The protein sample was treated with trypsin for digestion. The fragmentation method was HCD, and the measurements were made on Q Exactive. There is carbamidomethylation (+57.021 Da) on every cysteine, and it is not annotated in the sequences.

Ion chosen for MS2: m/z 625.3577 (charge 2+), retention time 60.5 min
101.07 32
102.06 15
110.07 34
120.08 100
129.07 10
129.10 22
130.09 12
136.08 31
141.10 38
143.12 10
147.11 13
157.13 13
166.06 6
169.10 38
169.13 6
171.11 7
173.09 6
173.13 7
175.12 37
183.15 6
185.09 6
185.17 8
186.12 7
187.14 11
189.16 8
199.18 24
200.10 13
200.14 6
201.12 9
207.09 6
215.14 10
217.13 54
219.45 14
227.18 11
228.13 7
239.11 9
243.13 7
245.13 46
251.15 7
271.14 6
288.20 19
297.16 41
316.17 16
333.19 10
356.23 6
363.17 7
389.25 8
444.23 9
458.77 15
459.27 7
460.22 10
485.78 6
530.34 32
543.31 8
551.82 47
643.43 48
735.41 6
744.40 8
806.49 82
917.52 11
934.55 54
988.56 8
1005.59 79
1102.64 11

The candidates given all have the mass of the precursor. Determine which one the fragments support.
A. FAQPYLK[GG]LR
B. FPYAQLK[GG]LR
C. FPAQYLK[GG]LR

Which one? C, FPAQYLK[GG]LR. How many b and y ions does each candidate match? 8 for A, 8 for B and 12 for C.

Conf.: 99%
Peak annotations: 101.07 = Imm-Q, 120.08 = Imm-F, 136.08 = Imm-Y, 141.10 = int(PA-CO), 169.10 = int(PA), 175.12 = y1, 200.10 = int(AQ), 217.13 = a2, 245.13 = b2, 288.20 = y2, 297.16 = int(PAQ), 316.17 = b3, 356.23 = int(LK[GG]), 363.17 = int(AQY), 444.23 = b4, 459.27 = y6-NH3^2+, 460.22 = int(PAQY), 530.34 = y3, 543.31 = y8-NH3^2+, 551.82 = y8^2+, 643.43 = y4, 806.49 = y5, 917.52 = y6-NH3, 934.55 = y6, 988.56 = y7-NH3, 1005.59 = y7, 1102.64 = y8